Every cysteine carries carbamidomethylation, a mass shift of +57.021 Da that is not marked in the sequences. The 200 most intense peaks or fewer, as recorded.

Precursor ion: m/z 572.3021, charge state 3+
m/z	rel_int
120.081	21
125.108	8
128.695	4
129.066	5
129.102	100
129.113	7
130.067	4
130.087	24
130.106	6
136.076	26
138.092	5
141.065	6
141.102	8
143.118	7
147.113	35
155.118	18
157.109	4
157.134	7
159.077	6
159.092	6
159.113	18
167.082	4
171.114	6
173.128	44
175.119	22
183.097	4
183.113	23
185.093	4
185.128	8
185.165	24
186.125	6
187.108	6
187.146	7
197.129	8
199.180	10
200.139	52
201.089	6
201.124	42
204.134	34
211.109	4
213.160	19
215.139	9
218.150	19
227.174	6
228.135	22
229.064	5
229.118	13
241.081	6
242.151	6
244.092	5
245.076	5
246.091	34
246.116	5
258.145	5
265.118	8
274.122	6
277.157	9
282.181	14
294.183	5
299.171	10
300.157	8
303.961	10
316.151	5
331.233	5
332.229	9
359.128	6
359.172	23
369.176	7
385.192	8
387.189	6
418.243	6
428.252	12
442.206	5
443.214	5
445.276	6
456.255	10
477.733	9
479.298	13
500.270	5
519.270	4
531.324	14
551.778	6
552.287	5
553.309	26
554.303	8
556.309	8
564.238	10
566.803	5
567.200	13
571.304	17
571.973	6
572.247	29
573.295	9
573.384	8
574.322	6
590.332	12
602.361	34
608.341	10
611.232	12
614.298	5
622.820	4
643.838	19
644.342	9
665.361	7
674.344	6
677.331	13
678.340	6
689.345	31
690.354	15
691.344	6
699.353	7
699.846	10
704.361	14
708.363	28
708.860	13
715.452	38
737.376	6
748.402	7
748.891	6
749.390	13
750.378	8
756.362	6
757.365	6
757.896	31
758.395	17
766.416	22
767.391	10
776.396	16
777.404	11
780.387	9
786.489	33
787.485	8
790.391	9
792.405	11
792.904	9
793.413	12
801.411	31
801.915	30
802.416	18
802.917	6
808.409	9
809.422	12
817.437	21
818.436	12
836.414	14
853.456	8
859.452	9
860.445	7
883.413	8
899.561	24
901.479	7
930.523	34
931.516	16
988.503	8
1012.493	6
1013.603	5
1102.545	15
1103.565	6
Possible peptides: no reliable match
Measured neutral mass: 1713.884 Da

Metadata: Material from Mus musculus was analysed. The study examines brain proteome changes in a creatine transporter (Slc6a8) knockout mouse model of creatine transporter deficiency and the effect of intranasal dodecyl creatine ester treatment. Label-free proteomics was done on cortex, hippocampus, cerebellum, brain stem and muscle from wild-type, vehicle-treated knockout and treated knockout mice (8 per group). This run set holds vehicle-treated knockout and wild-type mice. Tissue proteins run briefly into an SDS-PAGE gel, single band excised, trypsin digested; label-free shotgun LC-MS/MS on a Q Exactive HF; Mascot search against mouse SwissProt. Proteolysis: trypsin. Acquisition details: instrument Q Exactive HF, fragmentation HCD.